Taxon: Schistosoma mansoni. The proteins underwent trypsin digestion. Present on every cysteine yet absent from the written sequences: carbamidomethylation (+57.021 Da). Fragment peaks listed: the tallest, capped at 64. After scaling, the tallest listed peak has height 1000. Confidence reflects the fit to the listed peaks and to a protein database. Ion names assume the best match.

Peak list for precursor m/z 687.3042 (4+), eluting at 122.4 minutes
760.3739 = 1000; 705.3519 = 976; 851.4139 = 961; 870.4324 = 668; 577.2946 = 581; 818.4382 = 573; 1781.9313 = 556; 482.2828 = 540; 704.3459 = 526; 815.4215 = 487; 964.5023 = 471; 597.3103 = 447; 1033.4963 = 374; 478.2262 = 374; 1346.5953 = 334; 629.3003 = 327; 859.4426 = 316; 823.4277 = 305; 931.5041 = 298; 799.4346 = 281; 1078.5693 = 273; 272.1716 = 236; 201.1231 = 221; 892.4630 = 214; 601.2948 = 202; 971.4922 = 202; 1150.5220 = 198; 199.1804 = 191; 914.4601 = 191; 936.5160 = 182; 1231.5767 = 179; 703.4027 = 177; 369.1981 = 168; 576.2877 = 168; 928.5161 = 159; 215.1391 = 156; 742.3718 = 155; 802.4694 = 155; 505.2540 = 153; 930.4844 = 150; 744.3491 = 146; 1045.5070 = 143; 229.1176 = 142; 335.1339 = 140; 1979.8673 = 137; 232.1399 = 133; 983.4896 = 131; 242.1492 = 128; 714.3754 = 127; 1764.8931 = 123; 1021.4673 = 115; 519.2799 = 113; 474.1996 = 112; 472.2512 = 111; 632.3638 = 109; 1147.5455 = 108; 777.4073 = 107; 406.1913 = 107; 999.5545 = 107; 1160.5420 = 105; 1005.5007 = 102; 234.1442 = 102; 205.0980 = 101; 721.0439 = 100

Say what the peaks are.
y2	232.1399
y3	369.1981
y4	482.2828
y5	597.3103
y6	760.3739
y7	859.4426
y8	930.4844
y9	1045.5070
y10	1160.5420
y11	1231.5767
y12	1346.5953
y17	1979.8673
b3	335.1339
y6-H2O	742.3718

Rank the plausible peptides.
NGYGFVEFDNEKDADDAVYDLHGR, probability 99%

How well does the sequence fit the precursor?
m/z (calc) = 687.3059; error = -2.4 ppm.